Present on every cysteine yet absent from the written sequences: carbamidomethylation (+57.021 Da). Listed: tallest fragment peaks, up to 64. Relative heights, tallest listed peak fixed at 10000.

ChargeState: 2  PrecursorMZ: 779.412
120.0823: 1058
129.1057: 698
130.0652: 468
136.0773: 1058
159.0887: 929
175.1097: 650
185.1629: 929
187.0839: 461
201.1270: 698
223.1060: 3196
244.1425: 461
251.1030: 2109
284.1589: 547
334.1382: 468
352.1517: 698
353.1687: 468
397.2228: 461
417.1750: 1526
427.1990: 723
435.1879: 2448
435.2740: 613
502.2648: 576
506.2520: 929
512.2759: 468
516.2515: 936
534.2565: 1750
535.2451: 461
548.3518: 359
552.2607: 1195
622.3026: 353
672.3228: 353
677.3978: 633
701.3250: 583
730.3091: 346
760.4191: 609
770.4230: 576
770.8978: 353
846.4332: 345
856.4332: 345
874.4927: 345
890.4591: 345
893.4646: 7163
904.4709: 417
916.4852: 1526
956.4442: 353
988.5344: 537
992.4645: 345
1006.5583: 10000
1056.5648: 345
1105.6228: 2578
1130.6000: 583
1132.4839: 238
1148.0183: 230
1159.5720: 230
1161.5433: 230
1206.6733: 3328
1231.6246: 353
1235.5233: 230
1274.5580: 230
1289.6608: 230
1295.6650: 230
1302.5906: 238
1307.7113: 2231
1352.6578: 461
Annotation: 435.2740: y3 +FLR; 548.3518: y4 +I; 677.3978: y5 +E; 893.4646: y7 +DT; 1006.5583: y8 +I; 1105.6228: y9 +V; 1206.6733: y10 +T; 1307.7113: y11 +T; 251.1030: b2 +SY; 352.1517: b3 +T; 552.2607: b5 +TV; 988.5344: y8-H2O; 334.1382: b3-H2O; 435.1879: b4-H2O; 534.2565: b5-H2O; 992.4645: b9-H2O; 223.1060: a2; 770.8978: prec-NH3 2+; 120.0823: immonium F; 136.0773: immonium Y
Leading candidate: SYTTVIDTEIFLR (0.99)
Modified residues: none; Calculated mass: 1556.8086 Da; Explained intensity: 65%; Backbone bonds with an ion: 8 of 12; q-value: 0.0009; From protein: Vitellogenin-1 (A0A1Z5LIL2); Location: 678-690; Measured neutral mass: 1556.809 Da; Residues the ladder does not order: S1-Y2, D7-T8, F11-R13

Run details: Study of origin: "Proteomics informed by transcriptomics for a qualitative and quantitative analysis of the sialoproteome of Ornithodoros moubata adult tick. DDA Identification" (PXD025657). Sample from Ornithodoros moubata. Experimental condition: material: saliva; time: adult. The digesting enzyme was trypsin. Instrument | TripleTOF 6600.